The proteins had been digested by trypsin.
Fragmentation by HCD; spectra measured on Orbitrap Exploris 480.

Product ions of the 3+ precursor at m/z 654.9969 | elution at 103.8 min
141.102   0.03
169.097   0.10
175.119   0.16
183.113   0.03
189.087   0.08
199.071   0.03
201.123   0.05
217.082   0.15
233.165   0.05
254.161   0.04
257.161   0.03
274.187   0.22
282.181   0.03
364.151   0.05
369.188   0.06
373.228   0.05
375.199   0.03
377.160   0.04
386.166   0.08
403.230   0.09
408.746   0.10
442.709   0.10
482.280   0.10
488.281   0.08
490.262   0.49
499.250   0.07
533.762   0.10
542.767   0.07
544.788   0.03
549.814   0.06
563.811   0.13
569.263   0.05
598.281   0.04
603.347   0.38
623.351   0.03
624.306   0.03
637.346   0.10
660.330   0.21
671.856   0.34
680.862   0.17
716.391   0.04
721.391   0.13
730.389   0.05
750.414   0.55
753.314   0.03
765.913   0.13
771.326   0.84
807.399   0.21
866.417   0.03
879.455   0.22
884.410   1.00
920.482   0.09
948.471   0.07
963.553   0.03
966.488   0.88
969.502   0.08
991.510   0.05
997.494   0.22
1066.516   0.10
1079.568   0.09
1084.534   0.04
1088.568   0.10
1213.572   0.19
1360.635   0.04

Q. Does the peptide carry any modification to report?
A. Modifications to report: none.

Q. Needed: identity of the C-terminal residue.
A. Arginine (R).

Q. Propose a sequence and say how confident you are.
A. RPDAESDLISEFLSEVR
Estimated probability: 0.99

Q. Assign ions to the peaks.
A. [(175.119, "y1"), (274.187, "y2"), (403.230, "y3"), (490.262, "y4"), (603.347, "y5"), (750.414, "y6"), (879.455, "y7"), (966.488, "y8"), (1079.568, "y9"), (254.161, "b2"), (369.188, "b3"), (569.263, "b5"), (771.326, "b7"), (386.166, "b7^2"), (884.410, "b8"), (442.709, "b8^2"), (997.494, "b9"), (499.250, "b9^2"), (1084.534, "b10"), (542.767, "b10^2"), (1213.572, "b11"), (1360.635, "b12"), (257.161, "y2-17"), (948.471, "y8-18"), (753.314, "b7-18"), (377.160, "b7-18^2"), (1066.516, "b10-18"), (533.762, "b10-18^2"), (598.281, "b11-18^2"), (969.502, "a9"), (183.113, "internal IS-18"), (189.087, "internal ES-28"), (199.071, "internal ES-18"), (201.123, "internal IS"), (217.082, "internal ES"), (364.151, "internal SEF")]

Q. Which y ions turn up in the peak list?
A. y1, y2, y3, y4, y5, y6, y7, y8 and y9.

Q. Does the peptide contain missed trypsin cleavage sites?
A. Missed sites: 0.